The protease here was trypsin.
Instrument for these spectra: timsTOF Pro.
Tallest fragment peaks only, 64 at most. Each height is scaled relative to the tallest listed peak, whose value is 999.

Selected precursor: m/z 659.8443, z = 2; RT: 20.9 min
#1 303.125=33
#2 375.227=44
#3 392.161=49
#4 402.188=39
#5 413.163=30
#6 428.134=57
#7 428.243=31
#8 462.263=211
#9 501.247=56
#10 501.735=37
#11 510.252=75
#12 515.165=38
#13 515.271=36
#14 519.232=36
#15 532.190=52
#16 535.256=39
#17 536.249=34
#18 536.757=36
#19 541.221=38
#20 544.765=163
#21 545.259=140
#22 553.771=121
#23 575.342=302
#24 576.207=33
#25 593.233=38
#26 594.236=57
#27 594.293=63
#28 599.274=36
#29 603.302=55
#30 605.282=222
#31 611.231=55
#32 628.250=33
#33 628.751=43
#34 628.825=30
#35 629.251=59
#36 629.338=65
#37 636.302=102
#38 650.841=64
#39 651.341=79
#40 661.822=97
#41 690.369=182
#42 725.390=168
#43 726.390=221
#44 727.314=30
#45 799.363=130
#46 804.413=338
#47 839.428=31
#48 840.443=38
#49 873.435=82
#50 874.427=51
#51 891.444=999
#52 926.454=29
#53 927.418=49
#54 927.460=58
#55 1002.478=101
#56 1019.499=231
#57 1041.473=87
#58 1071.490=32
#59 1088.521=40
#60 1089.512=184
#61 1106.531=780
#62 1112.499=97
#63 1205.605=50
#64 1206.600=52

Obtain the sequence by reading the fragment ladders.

A neutral mass of 1317.674 Da follows from the precursor at m/z 659.8443 with charge 2+.

Start at 19.018 (water plus a proton) and follow the y series from the C-terminus:
y(n) 375.227: +356.209 = a gap of unknown composition
y(n) 462.263: +87.036 = S
y(n) 575.342: +113.079 = L/I
y(n) 690.369: +115.027 = D
y(n) 804.413: +114.044 = N
y(n) 891.444: +87.031 = S
y(n) 1019.499: +128.055 = Q
y(n) 1106.531: +87.032 = S
y(n) 1205.605: +99.074 = V
Gap between the last y ion and the whole peptide (MH+): 113.08 = L/I

b ladder, starting at 1.007 for a proton, read from the N-terminus:
b(n) 428.243: +427.236 = a gap of unknown composition
b(n) 515.271: +87.028 = S

The steps fix LVSQSNDLS<356.209>, where a mass stands for residues that they leave open. Any L could be I.

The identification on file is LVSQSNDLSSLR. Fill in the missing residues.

The gap of 356.209 is SLR, calculated 356.217.
The peptide's calculated mass is 1317.689 Da.

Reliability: 99%
Assignments:
303.125,int. SQS
375.227,y3
428.243,b4
462.263,y4
501.247,y9-H2O 2+
501.735,y9-NH3 2+
510.252,y9 2+
515.271,b5
544.765,y10-H2O 2+
545.259,y10-NH3 2+
553.771,y10 2+
575.342,y5
594.293,y11-H2O 2+
603.302,y11 2+
650.841,p-H2O 2+
651.341,p-NH3 2+
690.369,y6
727.314,b7-NH3
804.413,y7
839.428,b8-H2O
873.435,y8-H2O
874.427,y8-NH3
891.444,y8
926.454,b9-H2O
927.418,b9-NH3
1002.478,y9-NH3
1019.499,y9
1088.521,y10-H2O
1089.512,y10-NH3
1106.531,y10
1205.605,y11
1206.600,y11 M+1